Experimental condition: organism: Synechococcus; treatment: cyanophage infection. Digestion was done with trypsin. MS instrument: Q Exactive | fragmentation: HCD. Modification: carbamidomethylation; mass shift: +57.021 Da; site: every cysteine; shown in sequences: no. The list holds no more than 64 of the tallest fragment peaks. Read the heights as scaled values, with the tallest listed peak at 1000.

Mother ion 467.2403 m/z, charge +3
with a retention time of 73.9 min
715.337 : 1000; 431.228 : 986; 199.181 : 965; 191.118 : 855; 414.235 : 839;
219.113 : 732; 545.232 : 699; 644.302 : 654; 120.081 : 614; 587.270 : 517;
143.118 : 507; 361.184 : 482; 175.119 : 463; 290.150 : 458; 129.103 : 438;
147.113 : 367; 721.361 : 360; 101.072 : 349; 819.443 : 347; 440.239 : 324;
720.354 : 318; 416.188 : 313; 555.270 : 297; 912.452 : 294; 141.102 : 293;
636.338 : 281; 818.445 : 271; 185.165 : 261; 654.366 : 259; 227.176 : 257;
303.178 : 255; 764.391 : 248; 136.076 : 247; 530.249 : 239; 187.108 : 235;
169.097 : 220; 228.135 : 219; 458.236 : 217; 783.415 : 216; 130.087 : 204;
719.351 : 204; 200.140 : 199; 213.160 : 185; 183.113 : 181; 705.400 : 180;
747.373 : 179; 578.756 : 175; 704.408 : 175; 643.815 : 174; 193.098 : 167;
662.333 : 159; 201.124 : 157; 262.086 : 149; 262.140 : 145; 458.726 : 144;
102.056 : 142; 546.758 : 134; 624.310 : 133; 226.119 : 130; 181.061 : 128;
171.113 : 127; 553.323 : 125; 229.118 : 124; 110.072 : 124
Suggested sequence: LLNM(ox)EETLHQR [99%]
Modified residues: oxidation on M4
Precursor mass error: +4.7 ppm
Assignments: 101.07 imm(Q), 102.06 imm(E), 110.07 imm(H), 175.12 y1, 199.18 a2, 227.18 b2, 303.18 y2, 440.24 y3, 530.25 y8^2, 553.32 y4, 555.27 y9-CH4SO^2, 578.76 y9-NH3^2, 587.27 y9^2, 643.82 y10^2, 654.37 y5, 783.42 y6, 912.45 y7